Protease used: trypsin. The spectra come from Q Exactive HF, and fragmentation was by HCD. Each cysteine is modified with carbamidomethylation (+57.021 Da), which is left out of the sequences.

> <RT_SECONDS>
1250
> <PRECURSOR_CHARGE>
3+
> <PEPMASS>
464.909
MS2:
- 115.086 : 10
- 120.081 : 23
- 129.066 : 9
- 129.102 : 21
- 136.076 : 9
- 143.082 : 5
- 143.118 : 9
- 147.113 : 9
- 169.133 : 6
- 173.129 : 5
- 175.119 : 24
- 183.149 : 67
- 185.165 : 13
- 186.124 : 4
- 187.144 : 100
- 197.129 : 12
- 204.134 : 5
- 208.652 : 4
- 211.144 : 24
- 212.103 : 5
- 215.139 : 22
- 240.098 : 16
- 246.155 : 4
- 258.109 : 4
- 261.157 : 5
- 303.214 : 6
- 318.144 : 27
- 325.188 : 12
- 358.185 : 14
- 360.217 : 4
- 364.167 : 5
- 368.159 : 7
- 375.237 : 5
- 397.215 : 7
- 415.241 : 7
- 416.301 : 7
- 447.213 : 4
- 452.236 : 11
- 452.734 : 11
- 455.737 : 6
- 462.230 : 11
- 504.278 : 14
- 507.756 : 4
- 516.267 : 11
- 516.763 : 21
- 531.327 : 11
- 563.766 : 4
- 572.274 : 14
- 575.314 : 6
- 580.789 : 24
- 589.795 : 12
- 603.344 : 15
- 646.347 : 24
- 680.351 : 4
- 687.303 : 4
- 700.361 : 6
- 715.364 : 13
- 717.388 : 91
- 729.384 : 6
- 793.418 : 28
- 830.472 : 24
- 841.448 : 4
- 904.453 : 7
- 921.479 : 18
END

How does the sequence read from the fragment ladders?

Since the precursor at m/z 464.909 has charge 3+, its neutral mass is 1391.705 Da.

From the C-terminus, the y series, with water plus one proton (19.018) as its origin:
y1 175.119: +156.101 = R
y2 303.214: +128.095 = K
y3 416.301: +113.087 = L/I
y4 531.327: +115.026 = D
y5 646.347: +115.020 = D
y6 793.418: +147.071 = F
y7 921.479: +128.061 = Q
From the last y ion to the whole peptide (MH+): 471.23 = residues not identified by this step

Together the steps give [471.23 Da]QFDDLKR, with each open stretch written as its mass. I and L are not distinguished.

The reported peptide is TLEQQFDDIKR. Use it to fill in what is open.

TLEQ weighs 471.233, for the gap of 471.23.
Peptide mass: 1391.704 Da (calculated).

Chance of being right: 99%
Ion assignments: 120.08 is imm. F | 175.12 is y(1)+ | 187.14 is a(2)+ | 197.13 is b(2)-H2O+ | 208.65 is y(3)++ | 215.14 is b(2)+ | 240.10 is EQ-H2O internal | 258.11 is EQ internal | 303.21 is y(2)+ | 397.22 is y(6)++ | 416.30 is y(3)+ | 452.24 is y(7)-H2O++ | 452.73 is y(7)-NH3++ | 516.27 is y(8)-H2O++ | 516.76 is y(8)-NH3++ | 531.33 is y(4)+ | 580.79 is y(9)-H2O++ | 589.80 is y(9)++ | 646.35 is y(5)+ | 793.42 is y(6)+ | 904.45 is y(7)-NH3+ | 921.48 is y(7)+